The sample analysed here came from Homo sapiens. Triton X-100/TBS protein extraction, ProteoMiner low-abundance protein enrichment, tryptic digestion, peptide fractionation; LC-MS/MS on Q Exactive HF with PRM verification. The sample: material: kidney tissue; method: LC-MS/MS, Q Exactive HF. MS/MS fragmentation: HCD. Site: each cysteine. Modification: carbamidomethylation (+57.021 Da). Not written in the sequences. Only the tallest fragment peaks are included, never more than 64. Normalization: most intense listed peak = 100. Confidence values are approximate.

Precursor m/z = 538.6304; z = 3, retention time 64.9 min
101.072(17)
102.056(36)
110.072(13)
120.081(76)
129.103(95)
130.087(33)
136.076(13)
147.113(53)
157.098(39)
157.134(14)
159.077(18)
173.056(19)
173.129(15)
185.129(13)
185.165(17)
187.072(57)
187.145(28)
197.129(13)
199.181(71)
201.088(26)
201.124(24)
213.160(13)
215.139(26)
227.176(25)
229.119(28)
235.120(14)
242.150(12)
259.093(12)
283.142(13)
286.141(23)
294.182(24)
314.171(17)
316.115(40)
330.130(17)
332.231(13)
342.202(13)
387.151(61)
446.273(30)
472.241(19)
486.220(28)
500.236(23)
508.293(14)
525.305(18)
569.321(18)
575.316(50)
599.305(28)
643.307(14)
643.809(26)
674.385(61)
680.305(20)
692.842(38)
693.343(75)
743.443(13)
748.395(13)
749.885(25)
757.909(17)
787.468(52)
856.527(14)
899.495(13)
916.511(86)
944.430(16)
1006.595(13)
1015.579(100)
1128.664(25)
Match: VGEEAIVELVENGKK (99%)
Chemical formula: C70H120N18O25
Monoisotopic mass: 1612.8672 Da
Error: +1.3 ppm
Intensity explained: 61%
Organism: Homo sapiens
Measured neutral mass: 1612.869 Da
Annotated peaks:
* 102.056 = immonium E
* 129.103 = a2
* 130.087 = y1-NH3
* 147.113 = y1
* 157.098 = b2
* 157.134 = int. AI-CO
* 159.077 = int. GE-CO
* 185.129 = int. AI
* 185.165 = int. IV-CO
* 187.072 = int. GE
* 201.088 = int. EA
* 201.124 = int. VE-CO
* 213.160 = int. IV
* 229.119 = int. VE
* 259.093 = int. EE
* 286.141 = b3
* 314.171 = int. EAI
* 316.115 = int. GEE
* 330.130 = int. EEA
* 332.231 = y3
* 342.202 = int. IVE
* 387.151 = int. GEEA
* 446.273 = y4
* 486.220 = b5
* 508.293 = y9++
* 575.316 = y5
* 599.305 = b6
* 674.385 = y6
* 757.909 = y14++
* 787.468 = y7
* 916.511 = y8
* 1015.579 = y9
* 1128.664 = y10